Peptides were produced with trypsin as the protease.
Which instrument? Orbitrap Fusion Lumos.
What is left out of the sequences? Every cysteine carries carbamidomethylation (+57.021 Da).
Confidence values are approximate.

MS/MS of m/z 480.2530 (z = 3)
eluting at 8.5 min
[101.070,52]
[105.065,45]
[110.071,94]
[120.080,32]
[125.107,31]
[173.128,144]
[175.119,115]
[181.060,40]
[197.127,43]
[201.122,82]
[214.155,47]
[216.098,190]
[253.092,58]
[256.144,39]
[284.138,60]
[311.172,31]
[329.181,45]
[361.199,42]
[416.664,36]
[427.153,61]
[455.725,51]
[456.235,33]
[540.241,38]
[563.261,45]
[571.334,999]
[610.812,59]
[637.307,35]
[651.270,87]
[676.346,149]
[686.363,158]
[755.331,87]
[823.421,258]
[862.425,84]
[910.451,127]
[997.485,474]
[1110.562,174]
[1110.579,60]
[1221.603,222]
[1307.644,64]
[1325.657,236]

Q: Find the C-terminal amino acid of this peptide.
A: R (arginine).

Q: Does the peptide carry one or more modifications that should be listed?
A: The answer is no.

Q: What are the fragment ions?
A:
175.119  y1+ +R
361.199  y2+ +W
571.334  y4+ +PL
686.363  y5+ +D
823.421  y6+ +H
910.451  y7+ +S
455.725  y7++
997.485  y8+ +S
1110.562  y9+ +L
1325.657  y11+ +SQ
201.122  b2+ +LS
329.181  b3+ +Q
1221.603  y10-NH3+
610.812  y10-H2O++
1307.644  y11-H2O+
311.172  b3-H2O+
173.128  a2+
216.098  int(SQ)
253.092  int(HD)
427.153  int(SSHD)
101.070  imm Q
110.071  imm H

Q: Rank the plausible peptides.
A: LSQLSSHDPLWR, probability 99%